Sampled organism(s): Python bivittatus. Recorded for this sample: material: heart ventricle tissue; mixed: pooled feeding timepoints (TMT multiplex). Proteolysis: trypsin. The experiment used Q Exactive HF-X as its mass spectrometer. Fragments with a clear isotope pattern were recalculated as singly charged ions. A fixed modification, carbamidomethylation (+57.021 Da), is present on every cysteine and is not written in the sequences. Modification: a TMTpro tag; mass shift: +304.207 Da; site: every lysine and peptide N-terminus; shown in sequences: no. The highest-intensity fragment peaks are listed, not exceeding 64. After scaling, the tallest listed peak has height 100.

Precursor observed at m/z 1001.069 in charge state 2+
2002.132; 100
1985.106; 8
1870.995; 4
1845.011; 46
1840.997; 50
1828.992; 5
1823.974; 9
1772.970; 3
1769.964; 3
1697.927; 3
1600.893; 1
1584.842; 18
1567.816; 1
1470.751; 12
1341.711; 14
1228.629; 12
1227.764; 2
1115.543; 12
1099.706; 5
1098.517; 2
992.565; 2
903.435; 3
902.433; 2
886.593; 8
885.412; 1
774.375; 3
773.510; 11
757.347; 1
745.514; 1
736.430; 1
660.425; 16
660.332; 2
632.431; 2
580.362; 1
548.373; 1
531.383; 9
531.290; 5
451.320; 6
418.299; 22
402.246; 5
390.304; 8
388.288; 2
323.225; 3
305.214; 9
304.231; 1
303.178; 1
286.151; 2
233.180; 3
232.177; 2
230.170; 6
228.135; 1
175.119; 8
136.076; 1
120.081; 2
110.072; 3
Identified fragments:
175.119 y1 +R
303.178 y2 +Q
402.246 y3 +V
531.290 y4 +E
660.332 y5 +E
774.375 y6 +N
902.433 y7 +Q
1115.543 y9 +NV
1228.629 y10 +L
1341.711 y11 +L
1470.751 y12 +E
418.299 b1 +L
531.383 b2 +L
660.425 b3 +E
773.510 b4 +L
886.593 b5 +L
1099.706 b7 +NV
1227.764 b8 +Q
286.151 y2-NH3
757.347 y6-NH3
885.412 y7-NH3
1098.517 y9-NH3
390.304 a1
632.431 a3
745.514 a4
305.214 whole tag
Assignment: LLELLNVQNEEVQR (confidence 0.99)
Calculated mass: 2000.1227 Da | Explained intensity: 37% | Cleavages seen: 12 of 13 | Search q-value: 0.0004 | Protein match: Plakophilin-2 (PKP2, A0A9F2NCH8) | Location: 387-400 | Taxon: Python bivittatus | Observed mass: 2000.123 Da | Stretches of unproven order: N6-V7